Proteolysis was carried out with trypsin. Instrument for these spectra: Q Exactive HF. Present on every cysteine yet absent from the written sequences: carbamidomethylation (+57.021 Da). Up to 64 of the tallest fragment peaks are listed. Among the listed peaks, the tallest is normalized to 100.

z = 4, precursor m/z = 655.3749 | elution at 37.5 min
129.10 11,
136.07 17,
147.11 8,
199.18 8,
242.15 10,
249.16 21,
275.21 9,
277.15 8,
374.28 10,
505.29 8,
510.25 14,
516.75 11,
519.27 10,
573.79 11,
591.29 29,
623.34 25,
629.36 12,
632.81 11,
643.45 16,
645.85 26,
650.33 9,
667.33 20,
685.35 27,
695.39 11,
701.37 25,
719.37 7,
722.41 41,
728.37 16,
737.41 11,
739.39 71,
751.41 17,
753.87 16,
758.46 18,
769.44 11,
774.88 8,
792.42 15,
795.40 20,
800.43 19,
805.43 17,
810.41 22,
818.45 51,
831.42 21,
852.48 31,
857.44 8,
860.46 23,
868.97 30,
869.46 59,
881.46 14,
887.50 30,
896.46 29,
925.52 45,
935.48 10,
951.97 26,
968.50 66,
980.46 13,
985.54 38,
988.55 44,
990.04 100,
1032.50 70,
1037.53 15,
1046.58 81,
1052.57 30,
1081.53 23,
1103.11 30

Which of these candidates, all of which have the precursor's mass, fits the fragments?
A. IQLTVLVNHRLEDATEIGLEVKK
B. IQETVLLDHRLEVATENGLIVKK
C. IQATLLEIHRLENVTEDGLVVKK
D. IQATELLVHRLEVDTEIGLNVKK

C, which is IQATLLEIHRLENVTEDGLVVKK.

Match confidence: very high
Peak assignments:
147.11  y1 +K
275.21  y2 +K
374.28  y3 +V
643.45  y6 +GLV
758.46  y7 +D
887.50  y8 +E
988.55  y9 +T
722.41  y13++
800.43  y14++ +R
868.97  y15++ +H
925.52  y16++ +I
990.04  y17++ +E
1046.58  y18++ +L
1103.11  y19++ +L
242.15  b2 +IQ
769.44  b7
129.10  y1-H2O
860.46  y15-NH3++
751.41  b7-H2O